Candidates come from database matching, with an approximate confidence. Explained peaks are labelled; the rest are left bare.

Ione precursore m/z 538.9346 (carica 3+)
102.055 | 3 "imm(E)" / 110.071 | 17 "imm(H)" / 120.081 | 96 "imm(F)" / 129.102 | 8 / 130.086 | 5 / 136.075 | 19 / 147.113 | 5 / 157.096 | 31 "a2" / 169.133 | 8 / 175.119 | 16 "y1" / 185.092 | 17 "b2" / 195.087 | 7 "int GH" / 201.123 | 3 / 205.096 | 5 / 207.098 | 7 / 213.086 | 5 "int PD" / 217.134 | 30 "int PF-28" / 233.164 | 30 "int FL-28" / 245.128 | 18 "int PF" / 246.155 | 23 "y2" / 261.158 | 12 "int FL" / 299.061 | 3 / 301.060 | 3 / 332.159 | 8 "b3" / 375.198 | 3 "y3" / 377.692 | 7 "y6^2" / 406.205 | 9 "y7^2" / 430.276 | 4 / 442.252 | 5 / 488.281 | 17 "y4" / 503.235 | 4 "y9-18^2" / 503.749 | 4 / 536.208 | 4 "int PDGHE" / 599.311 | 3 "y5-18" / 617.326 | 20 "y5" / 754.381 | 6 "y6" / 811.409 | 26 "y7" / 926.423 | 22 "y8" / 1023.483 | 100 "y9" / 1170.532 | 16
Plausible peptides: {"SPFLFPDGHELEAR": "99%"}
PTMs: none
Share of listed intensity explained: 85%
Backbone bonds with an ion: 11 of 13
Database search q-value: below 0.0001
Observed mass: 1613.782 Da

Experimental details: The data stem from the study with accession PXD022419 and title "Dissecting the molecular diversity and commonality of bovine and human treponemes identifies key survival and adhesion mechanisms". Experimental condition: material: cell pellet. The proteins were cleaved with trypsin. Instrument for these spectra: Q Exactive.